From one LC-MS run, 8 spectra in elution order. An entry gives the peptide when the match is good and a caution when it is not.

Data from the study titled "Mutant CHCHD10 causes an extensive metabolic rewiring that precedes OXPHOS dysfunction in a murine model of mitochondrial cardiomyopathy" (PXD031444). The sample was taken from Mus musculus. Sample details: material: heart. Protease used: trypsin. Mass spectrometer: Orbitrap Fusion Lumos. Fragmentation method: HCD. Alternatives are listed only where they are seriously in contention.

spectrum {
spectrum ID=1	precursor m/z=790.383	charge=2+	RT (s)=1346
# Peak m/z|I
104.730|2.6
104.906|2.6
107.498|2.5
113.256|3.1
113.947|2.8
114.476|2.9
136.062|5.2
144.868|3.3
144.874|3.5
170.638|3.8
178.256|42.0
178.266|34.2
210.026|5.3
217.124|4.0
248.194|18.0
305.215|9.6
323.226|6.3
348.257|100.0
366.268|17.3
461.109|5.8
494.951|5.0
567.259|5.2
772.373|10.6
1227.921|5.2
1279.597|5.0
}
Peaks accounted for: none made
Peptide call: unknown

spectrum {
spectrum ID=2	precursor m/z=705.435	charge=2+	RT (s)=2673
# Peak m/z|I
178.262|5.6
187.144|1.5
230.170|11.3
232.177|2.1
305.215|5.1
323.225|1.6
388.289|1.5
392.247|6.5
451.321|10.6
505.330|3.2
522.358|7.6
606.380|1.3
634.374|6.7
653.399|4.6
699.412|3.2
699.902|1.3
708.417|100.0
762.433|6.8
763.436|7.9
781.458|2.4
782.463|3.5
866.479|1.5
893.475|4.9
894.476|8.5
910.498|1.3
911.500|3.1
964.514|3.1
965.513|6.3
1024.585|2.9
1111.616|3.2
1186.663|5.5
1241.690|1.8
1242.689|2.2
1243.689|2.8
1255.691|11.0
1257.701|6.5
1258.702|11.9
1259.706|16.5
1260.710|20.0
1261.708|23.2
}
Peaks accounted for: none made
Peptide call: no reliable match

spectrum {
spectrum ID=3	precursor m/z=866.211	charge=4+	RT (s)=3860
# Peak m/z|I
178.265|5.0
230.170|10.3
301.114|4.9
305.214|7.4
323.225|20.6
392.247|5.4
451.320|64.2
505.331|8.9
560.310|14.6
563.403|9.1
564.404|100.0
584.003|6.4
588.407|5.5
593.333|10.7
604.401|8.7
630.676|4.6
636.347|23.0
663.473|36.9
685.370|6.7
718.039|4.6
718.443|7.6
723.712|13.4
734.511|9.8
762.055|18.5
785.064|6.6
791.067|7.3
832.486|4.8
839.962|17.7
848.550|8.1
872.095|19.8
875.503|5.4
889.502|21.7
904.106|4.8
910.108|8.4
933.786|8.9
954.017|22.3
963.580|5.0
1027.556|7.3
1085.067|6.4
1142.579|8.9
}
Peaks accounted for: none made
Peptide call: unknown

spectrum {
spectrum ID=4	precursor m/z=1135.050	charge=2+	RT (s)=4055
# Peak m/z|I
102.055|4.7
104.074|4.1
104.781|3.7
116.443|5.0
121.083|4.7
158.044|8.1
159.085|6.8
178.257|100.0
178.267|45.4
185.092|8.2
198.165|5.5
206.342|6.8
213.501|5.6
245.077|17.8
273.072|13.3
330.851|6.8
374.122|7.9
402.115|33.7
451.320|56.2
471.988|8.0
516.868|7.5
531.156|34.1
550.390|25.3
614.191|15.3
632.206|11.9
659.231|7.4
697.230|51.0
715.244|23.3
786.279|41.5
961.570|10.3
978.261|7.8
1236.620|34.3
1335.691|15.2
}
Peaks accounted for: none made
Peptide call: none found

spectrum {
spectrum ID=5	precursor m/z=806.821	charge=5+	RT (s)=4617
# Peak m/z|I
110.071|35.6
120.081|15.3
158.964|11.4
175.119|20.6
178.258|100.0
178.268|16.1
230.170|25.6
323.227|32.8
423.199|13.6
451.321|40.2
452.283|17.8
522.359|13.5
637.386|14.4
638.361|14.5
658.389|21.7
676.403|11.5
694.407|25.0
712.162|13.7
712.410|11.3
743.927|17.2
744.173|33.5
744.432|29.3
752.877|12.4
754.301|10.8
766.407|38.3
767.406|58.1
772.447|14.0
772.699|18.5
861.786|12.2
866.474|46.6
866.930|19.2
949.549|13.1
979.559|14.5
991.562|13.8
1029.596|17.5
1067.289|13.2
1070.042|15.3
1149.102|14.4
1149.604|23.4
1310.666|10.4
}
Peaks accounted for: none made
Peptide call: unidentified

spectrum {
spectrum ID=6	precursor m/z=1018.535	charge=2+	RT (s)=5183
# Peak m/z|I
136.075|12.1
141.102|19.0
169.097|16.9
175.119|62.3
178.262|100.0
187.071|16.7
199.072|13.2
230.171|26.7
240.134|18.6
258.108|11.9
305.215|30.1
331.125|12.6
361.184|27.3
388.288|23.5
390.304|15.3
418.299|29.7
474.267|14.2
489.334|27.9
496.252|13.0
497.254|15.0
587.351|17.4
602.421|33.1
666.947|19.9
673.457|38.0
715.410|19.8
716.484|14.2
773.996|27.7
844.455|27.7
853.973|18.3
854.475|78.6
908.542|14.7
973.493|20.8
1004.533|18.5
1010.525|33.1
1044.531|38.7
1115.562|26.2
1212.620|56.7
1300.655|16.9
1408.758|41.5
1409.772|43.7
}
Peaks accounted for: none made
Peptide call: unknown

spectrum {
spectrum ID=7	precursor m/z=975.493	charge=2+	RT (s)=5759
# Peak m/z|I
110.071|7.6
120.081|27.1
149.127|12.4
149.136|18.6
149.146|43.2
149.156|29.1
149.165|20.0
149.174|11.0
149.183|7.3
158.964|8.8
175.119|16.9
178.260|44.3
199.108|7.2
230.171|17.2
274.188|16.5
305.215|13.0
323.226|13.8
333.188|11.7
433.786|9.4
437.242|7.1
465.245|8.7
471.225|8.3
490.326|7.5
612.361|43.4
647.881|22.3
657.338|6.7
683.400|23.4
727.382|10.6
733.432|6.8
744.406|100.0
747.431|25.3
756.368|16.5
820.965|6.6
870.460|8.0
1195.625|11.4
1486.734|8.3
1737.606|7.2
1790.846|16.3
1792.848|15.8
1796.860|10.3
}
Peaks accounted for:
175.119	y1 +R
333.188	y3 +GT
465.245	b1 +[TMTpro]-C[Carbamidomethyl]
756.368	b4 +GYA
437.242	a1
657.338	a3
120.081	imm. F
305.215	intact tag
Peptide call: [TMTpro]-C[Carbamidomethyl]GYAPVEFFLEGTR
Certainty: moderate
Competing matches: none found

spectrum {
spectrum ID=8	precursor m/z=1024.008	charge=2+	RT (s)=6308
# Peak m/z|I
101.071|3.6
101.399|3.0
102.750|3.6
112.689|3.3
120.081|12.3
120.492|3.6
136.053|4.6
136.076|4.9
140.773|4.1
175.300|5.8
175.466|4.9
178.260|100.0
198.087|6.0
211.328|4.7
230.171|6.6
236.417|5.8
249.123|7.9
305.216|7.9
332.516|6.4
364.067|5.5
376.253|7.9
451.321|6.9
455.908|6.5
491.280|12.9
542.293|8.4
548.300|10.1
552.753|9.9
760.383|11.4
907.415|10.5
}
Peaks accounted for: none made
Peptide call: no peptide assigned